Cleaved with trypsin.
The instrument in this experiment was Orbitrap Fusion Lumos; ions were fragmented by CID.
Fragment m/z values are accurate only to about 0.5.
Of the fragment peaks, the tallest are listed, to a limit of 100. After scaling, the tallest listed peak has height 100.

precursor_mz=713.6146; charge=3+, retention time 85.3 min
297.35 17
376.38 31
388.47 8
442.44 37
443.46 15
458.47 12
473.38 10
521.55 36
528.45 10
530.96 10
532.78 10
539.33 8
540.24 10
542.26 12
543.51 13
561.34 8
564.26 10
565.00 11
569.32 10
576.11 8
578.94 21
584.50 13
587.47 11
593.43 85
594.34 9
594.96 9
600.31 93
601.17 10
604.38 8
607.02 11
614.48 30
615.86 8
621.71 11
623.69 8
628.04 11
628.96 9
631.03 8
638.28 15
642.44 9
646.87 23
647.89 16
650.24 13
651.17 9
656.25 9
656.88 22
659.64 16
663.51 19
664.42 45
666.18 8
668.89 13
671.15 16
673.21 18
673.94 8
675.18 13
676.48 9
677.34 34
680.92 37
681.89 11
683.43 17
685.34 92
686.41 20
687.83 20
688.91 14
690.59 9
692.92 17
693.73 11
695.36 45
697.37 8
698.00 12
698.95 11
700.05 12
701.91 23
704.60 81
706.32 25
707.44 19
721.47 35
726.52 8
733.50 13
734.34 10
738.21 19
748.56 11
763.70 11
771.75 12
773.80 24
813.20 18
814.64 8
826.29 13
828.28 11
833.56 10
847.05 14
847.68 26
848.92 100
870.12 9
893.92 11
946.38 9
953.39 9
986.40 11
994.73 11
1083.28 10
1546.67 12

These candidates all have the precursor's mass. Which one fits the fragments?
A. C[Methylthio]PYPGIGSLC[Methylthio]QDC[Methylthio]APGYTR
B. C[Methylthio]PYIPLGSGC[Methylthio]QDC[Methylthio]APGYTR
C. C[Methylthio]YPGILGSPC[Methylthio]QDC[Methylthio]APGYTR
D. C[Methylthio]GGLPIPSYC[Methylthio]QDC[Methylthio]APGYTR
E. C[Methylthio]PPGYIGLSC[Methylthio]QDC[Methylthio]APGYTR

The answer is E.

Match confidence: 0.99
Peaks accounted for: 593.43 y5 | 297.35 y5²⁺ | 664.42 y6 +A | 646.87 y11²⁺ | 870.12 y15²⁺ | 564.26 b5 | 677.34 b6 +I | 542.26 b10²⁺ | 1546.67 b14 | 773.80 b14²⁺ | 594.34 y5+i